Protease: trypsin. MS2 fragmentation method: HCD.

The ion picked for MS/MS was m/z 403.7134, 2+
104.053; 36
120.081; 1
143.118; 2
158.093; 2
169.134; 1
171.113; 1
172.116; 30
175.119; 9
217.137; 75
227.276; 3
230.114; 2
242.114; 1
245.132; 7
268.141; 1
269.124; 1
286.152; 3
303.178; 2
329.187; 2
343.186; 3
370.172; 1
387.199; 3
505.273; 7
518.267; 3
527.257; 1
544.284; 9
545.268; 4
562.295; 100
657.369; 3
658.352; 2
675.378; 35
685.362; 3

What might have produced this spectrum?
MLGTTQR
Estimated probability: 99%

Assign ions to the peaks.
| m/z | ion |
|---|---|
| 562.30 | y5 |
| 217.14 | a2 |
| 104.05 | imm. M |
| 675.38 | y6 |
| 175.12 | y1 |
| 544.28 | y5-H2O |
| 245.13 | b2 |
| 505.27 | y4 |
| 545.27 | y5-NH3 |
| 286.15 | y2-NH3 |
| 657.37 | y6-H2O |
| 387.20 | y3-NH3 |
| 143.12 | int. LG-CO |
| 230.11 | int. TQ |
| 329.19 | y6-H2O 2+ |
| 303.18 | y2 |
| 658.35 | y6-NH3 |
| 158.09 | y1-NH3 |
| 171.11 | int. LG |

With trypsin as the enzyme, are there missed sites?
Missed sites: 0.

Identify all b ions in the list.
b2.

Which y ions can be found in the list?
y1, y2, y4, y5 and y6.

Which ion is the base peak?
That peak, m/z 562.295, is y5: the last 5 residues (GTTQR), charge 1+.